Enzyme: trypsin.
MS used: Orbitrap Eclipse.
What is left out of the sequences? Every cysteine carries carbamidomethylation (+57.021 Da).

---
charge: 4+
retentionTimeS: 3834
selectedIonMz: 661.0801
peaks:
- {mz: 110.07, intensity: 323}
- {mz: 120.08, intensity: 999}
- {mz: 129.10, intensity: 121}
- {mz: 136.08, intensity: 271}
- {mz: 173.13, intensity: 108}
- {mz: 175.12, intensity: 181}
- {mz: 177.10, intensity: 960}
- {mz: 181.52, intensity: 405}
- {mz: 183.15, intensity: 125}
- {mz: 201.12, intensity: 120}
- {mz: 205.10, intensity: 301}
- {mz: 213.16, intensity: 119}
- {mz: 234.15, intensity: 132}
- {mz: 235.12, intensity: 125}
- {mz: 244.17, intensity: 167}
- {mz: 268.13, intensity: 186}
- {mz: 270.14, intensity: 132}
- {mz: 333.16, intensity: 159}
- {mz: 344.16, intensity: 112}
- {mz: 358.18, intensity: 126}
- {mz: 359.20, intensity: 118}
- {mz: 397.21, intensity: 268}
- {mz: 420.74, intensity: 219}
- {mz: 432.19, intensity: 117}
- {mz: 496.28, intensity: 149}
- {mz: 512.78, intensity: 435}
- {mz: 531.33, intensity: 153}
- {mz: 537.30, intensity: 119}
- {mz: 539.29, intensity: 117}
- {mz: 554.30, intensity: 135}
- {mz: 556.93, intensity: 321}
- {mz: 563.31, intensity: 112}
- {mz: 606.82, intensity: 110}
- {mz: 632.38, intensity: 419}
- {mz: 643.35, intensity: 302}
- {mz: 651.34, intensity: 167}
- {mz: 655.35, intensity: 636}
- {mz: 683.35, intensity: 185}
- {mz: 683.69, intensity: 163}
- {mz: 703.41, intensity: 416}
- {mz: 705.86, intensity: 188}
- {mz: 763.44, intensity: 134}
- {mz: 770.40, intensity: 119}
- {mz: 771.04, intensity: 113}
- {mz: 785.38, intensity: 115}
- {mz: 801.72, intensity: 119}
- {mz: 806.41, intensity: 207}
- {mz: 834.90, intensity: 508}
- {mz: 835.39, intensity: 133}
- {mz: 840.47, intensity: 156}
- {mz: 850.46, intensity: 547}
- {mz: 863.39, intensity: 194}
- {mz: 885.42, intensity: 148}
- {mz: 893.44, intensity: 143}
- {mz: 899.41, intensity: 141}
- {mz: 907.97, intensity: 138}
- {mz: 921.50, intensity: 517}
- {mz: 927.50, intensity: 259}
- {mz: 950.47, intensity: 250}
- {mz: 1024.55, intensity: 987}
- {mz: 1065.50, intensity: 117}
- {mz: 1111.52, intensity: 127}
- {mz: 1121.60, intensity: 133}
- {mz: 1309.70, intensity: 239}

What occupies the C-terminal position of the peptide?
Arginine (R)

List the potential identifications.
GFQFNPHANAFTPSTPSHATAATLR
Conf.: 99%

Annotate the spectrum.
110.07 imm(H); 120.08 imm(F); 175.12 y1; 177.10 a2; 205.10 b2; 235.12 int PH; 333.16 b3; 420.74 y8 2+; 512.78 y10 2+; 531.33 y5; 554.30 y11-H2O 2+; 563.31 y11 2+; 606.82 y12 2+; 632.38 y6; 655.35 y13 2+; 683.35 y20 3+; 703.41 y7; 705.86 y14 2+; 770.40 y22 3+; 785.38 b23 3+; 806.41 y16-NH3 2+; 840.47 y8; 899.41 b8; 927.50 y9; 1024.55 y10; 1309.70 y13

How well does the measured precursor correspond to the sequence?
By calculation the m/z is 661.0781, which means an error of +3.0 ppm.

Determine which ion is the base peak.
The ion imm(F) accounts for m/z 120.08: the immonium ion of phenylalanine.

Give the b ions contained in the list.
b2, b3, b8 and b23.